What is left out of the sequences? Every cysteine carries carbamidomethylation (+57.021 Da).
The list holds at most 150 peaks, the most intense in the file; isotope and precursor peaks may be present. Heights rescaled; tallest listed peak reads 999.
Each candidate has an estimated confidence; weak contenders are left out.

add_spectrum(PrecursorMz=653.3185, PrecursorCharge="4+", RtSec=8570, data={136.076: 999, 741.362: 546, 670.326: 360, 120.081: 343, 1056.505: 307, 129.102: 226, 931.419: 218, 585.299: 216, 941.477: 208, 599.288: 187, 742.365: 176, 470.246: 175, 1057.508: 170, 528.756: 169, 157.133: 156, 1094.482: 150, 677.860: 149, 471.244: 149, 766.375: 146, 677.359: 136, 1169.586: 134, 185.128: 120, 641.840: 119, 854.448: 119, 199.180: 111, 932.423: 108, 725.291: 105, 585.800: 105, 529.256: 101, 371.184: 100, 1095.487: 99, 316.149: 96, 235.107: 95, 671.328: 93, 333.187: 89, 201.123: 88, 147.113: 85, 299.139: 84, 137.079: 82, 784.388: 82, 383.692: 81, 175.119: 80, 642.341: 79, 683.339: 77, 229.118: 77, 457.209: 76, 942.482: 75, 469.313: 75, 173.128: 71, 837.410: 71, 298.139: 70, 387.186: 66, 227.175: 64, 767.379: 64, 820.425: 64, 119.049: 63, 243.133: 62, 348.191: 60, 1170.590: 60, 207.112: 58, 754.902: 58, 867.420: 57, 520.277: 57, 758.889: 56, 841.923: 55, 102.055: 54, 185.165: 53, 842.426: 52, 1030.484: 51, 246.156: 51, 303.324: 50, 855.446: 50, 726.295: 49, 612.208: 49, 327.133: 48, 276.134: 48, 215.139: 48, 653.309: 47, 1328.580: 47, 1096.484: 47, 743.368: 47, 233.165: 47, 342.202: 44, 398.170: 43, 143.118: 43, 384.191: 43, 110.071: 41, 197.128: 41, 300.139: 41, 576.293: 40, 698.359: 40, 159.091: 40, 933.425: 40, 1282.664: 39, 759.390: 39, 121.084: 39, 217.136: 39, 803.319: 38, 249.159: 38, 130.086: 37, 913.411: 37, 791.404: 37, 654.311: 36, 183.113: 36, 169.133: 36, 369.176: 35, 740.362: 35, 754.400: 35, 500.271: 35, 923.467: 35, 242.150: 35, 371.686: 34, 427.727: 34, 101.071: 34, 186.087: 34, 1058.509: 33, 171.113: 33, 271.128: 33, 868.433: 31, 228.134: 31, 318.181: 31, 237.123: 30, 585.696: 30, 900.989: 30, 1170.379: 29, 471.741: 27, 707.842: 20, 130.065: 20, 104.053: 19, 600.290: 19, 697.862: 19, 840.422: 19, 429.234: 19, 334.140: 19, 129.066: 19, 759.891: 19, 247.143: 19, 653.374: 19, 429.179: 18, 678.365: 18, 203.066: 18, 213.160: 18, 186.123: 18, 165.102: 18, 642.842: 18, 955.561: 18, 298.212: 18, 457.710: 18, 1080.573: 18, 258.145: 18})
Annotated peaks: 102.06: immonium E | 104.05: immonium M | 110.07: immonium H | 136.08: immonium Y | 137.08: immonium Y M+1 | 157.13: internal AL-28 | 173.13: internal SL-28 | 175.12: y1 | 183.11: internal SL-18 | 185.13: internal AL | 199.18: internal LL-28 | 201.12: internal SL | 203.07: internal DS | 207.11: internal YA-28 | 227.18: internal LL | 229.12: internal ID | 235.11: internal YA | 246.16: y2 | 298.14: internal LDS-18 | 298.21: internal ALL | 299.14: internal YY-28 | 316.15: internal LDS | 327.13: internal YY | 333.19: y3 | 342.20: internal LLD | 348.19: internal YAL | 371.18: y7^2 | 371.69: y7^2 M+1 | 383.69: b6-18^2 | 384.19: b6-18^2 M+1 | 387.19: internal DSLA | 398.17: internal YYA | 427.73: y8^2 | 429.23: internal LLDS | 457.21: b7-18^2 | 457.71: b7-18^2 M+1 | 470.25: y4 | 520.28: b4 | 528.76: y10^2 | 529.26: y10^2 M+1 | 576.29: y11-18^2 | 585.30: y11^2 | 585.80: y11^2 M+1 | 599.29: y5 | 600.29: y5 M+1 | 641.84: y12^2 | 642.34: y12^2 M+1 | 642.84: y12^2 M+2 | 670.33: y6 | 671.33: y6 M+1 | 677.36: y13^2 | 677.86: y13^2 M+1 | 678.37: y13^2 M+2 | 683.34: b5 | 741.36: y7 | 742.37: y7 M+1 | 743.37: y7 M+2 | 758.89: y14^2 | 759.39: y14^2 M+1 | 759.89: y14^2 M+2 | 766.38: b6-18 | 767.38: b6-18 M+1 | 784.39: b6 | 840.42: y15^2 | 854.45: y8 | 855.45: y8 M+1 | 867.42: b7-64 | 913.41: b7-18 | 923.47: y9-18 | 931.42: b7 | 932.42: b7 M+1 | 933.43: b7 M+2 | 941.48: y9 | 942.48: y9 M+1 | 1030.48: b8-64 | 1056.51: y10 | 1057.51: y10 M+1 | 1058.51: y10 M+2 | 1094.48: b8 | 1095.49: b8 M+1 | 1096.48: b8 M+2 | 1169.59: y11 | 1170.59: y11 M+1 | 1282.66: y12 | 1328.58: b10
Peptide: KYIDYTM[Oxidation]YYALLDSLAAEHSAR [0.99]
PTMs: oxidation on M7
Chemical formula: C118H176N28O37S
Calculated monoisotopic mass: 2609.2472 Da
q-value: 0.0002
Precursor neutral mass: 2609.245 Da

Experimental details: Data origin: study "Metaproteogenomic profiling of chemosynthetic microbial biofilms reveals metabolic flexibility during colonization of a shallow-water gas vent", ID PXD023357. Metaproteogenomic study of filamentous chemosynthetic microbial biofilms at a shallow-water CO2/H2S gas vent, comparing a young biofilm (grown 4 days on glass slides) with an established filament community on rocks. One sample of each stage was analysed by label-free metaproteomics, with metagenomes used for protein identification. Sample conditions: organism: microbial mat metagenome (Epsilon- and Gammaproteobacteria); material: filamentous microbial biofilm; setting: shallow-water marine gas vent, about 3 m depth; extract: total protein, Laemmli buffer and urea, in-gel trypsin digest; method: label-free nanoLC-MS/MS, C18, Q Exactive HF, data-dependent acquisition. Protease for the digest: trypsin.